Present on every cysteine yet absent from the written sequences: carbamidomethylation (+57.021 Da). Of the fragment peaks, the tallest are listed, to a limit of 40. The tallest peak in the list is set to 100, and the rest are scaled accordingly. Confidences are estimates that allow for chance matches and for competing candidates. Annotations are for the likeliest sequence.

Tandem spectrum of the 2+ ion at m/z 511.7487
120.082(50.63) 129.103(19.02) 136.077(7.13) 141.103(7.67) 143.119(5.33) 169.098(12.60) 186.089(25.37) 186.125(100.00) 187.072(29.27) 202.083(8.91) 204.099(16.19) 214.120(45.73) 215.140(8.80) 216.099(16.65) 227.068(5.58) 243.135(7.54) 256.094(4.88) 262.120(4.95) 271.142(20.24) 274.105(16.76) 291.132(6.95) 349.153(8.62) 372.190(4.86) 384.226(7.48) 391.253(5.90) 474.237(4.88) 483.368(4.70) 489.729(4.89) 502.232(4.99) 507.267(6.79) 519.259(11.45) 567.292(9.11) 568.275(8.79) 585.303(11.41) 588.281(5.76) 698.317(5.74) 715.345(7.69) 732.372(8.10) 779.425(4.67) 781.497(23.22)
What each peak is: 204.099: y2, 291.132: y3, 214.120: b2, 271.142: b3, 384.226: b4, 585.303: b6, 732.372: b7, 186.089: y2-H2O, 187.072: y2-NH3, 274.105: y3-NH3, 567.292: b6-H2O, 568.275: b6-NH3, 715.345: b7-NH3, 186.125: a2, 202.083: internal-SN, 216.099: internal-SQ, 262.120: internal-NF, 349.153: internal-SNF, 372.190: internal-GLSN, 120.082: imm. F
Candidate peptides: {"NVGLSNFSQG": 0.99}
Modified residues: none | Elemental formula: C43H67N13O16 | Theoretical neutral mass: 1021.4829 Da | Precursor mass error: -0.0 ppm | Bond coverage: 6 of 9 | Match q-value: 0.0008 | Source protein: 5-methyltetrahydrofolate:corrinoid/iron-sulfur protein co-methyltransferase (acsE, Q1PYX7) | Peptide ends: one end was not made by the enzyme | Order taken from the database: N1-V2, S5-N6, Q9-G10

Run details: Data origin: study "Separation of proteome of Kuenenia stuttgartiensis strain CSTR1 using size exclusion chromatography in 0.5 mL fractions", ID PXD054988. The biological source of the sample is Candidatus Kuenenia stuttgartensis. Cell extract of the anammox bacterium Kuenenia stuttgartiensis strain CSTR1 was separated by size exclusion chromatography into 0.5 mL fractions. Each fraction and the crude extract were analysed by shotgun proteomics to map protein elution profiles. Experimental condition: run type: fraction series; strain: CSTR1; material: cell extract; extract: size exclusion fraction F17 (0.5 mL); fraction: F17. Proteolysis: trypsin. Acquisition details: instrument Orbitrap Fusion, fragmentation HCD.